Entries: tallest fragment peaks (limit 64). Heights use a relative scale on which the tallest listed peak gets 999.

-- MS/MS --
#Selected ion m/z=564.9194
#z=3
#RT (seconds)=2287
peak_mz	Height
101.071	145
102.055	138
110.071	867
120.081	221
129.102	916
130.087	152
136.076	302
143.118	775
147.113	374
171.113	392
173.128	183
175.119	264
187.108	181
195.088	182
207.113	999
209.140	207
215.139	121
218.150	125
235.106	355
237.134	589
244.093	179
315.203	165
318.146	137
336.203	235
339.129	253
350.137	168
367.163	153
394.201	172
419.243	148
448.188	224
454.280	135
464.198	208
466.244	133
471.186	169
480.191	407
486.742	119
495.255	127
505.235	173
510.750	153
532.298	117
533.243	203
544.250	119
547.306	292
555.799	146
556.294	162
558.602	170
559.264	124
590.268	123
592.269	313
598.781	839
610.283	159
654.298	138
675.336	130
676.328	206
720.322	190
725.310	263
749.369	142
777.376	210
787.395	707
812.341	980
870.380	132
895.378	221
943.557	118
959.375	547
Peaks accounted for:
147.113  y1 +K
870.380  y8
676.328  b6
129.102  y1-H2O
130.087  y1-NH3
102.055  imm E
136.076  imm Y
Proposed peptides:
1. RAMIM(ox)GM(ox)SSEAGYEK | very low, 35%
2. RAM(ox)IMGM(ox)SSEAGYEK | very low, 20%
3. none of these | low, 45%
Apparently also in the isolation window: GLM(ox)SDDYNAK, 2+, precursor 565.25. Ions: b2 171.113, y2 218.150, b3 318.146, y4 495.255, y5 610.283, y6 725.310, y7 812.341, y8 959.375

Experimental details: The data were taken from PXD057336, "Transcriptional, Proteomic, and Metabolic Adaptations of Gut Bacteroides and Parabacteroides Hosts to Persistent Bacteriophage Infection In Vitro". The proteins underwent trypsin digestion. MS/MS on Orbitrap Exploris 480, fragmentation by HCD.